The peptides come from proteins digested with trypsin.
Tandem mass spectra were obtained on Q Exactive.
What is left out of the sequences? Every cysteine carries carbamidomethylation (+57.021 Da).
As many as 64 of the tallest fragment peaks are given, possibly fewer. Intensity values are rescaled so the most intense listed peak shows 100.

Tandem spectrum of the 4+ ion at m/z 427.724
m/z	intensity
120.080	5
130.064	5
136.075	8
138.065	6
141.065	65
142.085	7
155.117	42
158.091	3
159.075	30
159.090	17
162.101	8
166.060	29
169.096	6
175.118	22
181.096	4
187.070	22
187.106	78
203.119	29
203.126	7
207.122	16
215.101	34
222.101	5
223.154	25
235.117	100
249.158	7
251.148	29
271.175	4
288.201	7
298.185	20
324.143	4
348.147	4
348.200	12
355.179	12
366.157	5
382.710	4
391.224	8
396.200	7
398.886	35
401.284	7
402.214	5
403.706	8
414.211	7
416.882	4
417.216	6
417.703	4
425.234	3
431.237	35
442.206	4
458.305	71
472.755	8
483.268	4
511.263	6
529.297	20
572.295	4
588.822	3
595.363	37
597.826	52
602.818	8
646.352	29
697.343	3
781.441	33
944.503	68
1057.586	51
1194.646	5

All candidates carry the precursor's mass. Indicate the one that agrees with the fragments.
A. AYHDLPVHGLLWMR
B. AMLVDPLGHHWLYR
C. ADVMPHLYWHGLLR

C, that is, ADVMPHLYWHGLLR. Matching b and y ions: 2 for A, 1 for B and 18 for C.

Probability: 0.99
Fragment assignments: 136.075 [imm(Y)], 158.091 [y(1)-NH3+], 159.075 [a(2)+], 159.090 [imm(W)], 175.118 [y(1)+], 187.070 [b(2)+], 187.106 [int. DV-CO], 207.122 [int. PH-CO], 215.101 [int. DV], 223.154 [int. HL-CO], 235.117 [int. PH], 251.148 [int. HL], 271.175 [y(2)-NH3+], 288.201 [y(2)+], 298.185 [y(5)++], 324.143 [int. WH], 348.200 [int. PHL], 366.157 [int. MPH], 382.710 [y(6)-NH3++], 391.224 [y(6)++], 398.886 [y(9)+++], 401.284 [y(3)+], 414.211 [int. HLY], 431.237 [y(10)+++], 458.305 [y(4)+], 472.755 [y(7)++], 511.263 [int. PHLY], 529.297 [y(8)++], 595.363 [y(5)+], 597.826 [y(9)++], 646.352 [y(10)++], 697.343 [int. PHLYW], 781.441 [y(6)+], 944.503 [y(7)+], 1057.586 [y(8)+], 1194.646 [y(9)+]